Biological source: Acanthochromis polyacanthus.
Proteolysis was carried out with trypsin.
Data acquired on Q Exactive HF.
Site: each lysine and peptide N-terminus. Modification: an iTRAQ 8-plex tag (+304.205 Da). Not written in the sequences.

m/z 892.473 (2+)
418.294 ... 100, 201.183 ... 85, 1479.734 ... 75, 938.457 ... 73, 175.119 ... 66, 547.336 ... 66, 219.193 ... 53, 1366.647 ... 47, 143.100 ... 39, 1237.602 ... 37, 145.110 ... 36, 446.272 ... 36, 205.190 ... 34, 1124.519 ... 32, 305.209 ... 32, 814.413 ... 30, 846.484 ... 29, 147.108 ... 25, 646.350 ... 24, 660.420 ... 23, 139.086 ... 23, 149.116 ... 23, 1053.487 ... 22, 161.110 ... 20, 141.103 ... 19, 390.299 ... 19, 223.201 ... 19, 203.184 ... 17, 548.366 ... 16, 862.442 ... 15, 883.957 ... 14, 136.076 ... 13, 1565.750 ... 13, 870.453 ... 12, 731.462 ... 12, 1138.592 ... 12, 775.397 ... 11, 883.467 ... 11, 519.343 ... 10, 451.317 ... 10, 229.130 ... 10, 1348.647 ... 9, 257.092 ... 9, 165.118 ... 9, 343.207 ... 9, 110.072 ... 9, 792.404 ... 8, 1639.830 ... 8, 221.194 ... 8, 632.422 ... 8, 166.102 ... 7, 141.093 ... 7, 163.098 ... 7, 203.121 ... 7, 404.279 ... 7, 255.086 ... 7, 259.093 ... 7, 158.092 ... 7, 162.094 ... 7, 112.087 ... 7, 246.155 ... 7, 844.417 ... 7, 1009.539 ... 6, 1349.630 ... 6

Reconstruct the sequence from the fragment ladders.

In neutral form, the 2+ precursor at m/z 892.473 has a mass of 1782.931 Da.

The y series is read from the C-terminus and starts from water plus a proton (19.018):
y1 175.119: +156.101 = R
y2 246.155: +71.036 = A
y4 446.272: +200.117 = a gap that could be L/I + S, or T + V
y6 646.350: +200.078 = a gap that could be A + E, or C + P
y7 775.397: +129.047 = E
y8 938.457: +163.060 = Y
y9 1053.487: +115.030 = D
y10 1124.519: +71.032 = A
y11 1237.602: +113.083 = L/I
y12 1366.647: +129.045 = E
Final y -> MH+: 417.29 = L/I with the terminal +304.21

The b ladder begins at 1.007 (a proton) and is read from the N-terminus:
b1 418.294: +417.287 = L/I with the terminal +304.21
b2 547.336: +129.042 = E
b3 660.420: +113.084 = L/I
b4 731.462: +71.042 = A
b5 846.484: +115.022 = D
b6 1009.539: +163.055 = Y
b7 1138.592: +129.053 = E

Putting the steps together: LELADYE<200.078><200.117>AR. This is not a full sequence. Mass does not tell L from I, so L stands for either.

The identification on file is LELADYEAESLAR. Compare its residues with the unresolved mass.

200.078 = AE (calculated 200.080)
200.117 = SL (calculated 200.116)
Calculated mass 1782.931 Da; observed 1782.931 Da.

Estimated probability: 0.99
Peak annotations: {"y1": 175.12, "y2": 246.16, "y4": 446.27, "y6": 646.35, "y7": 775.40, "y8": 938.46, "y9": 1053.49, "y10": 1124.52, "y11": 1237.60, "y12": 1366.65, "b1": 418.29, "b2": 547.34, "b3": 660.42, "b4": 731.46, "b5": 846.48, "b6": 1009.54, "b7": 1138.59, "y1-NH3": 158.09, "y2-NH3": 229.13, "y12-H2O": 1348.65, "y12-NH3": 1349.63, "a1": 390.30, "a2": 519.34, "a3": 632.42, "parent-H2O²⁺": 883.47, "parent-NH3²⁺": 883.96, "immonium R-NH3": 112.09, "immonium Y": 136.08}